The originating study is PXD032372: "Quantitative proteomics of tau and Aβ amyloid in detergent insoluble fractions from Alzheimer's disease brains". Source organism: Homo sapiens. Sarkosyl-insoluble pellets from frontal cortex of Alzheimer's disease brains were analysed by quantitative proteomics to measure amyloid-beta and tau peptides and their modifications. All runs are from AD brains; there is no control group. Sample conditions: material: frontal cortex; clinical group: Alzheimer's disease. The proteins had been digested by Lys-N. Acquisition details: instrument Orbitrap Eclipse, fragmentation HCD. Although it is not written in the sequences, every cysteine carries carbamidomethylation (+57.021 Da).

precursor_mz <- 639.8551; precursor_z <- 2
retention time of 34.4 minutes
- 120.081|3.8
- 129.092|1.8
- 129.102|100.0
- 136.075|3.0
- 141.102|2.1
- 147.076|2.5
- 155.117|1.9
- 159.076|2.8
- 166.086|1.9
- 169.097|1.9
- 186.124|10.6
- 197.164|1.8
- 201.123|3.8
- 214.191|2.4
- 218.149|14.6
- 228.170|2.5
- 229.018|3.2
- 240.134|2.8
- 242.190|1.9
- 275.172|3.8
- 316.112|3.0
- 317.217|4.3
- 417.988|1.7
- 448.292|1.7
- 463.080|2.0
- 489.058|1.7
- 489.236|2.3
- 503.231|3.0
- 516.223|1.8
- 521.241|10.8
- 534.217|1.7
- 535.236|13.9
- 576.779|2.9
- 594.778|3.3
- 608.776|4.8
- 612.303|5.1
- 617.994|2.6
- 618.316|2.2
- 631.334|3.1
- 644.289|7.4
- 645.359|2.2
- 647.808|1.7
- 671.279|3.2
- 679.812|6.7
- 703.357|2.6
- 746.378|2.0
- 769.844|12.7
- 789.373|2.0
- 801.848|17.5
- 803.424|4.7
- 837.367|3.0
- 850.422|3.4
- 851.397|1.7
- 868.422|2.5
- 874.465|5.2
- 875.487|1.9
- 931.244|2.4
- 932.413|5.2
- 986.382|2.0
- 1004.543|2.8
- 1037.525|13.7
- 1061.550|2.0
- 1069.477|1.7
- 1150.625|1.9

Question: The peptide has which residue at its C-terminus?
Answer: A (alanine).

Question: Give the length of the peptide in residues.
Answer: 13 residues long.

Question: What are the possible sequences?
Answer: KIYAGTGALEGKA
Confidence in the match: 0.99
Could also be: none

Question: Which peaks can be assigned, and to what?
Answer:
- 218.149: y2
- 275.172: y3
- 645.359: y7
- 803.424: y9
- 874.465: y10
- 1037.525: y11
- 1150.625: y12
- 242.190: b2
- 875.487: b9
- 1004.543: b10
- 1061.550: b11
- 201.123: y2-NH3
- 214.191: a2
- 631.334: precursor-NH3++
- 136.075: immonium Y

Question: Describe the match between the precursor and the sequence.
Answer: Computed m/z 639.8563, giving -1.8 ppm error.

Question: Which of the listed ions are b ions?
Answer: b2, b9, b10 and b11.

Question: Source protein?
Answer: Synaptojanin-1 (SYNJ1, O43426), residues 438 to 450.

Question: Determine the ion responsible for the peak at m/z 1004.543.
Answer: For m/z 1004.543, the assignment is b10: the first 10 residues (KIYAGTGALE), charge 1+.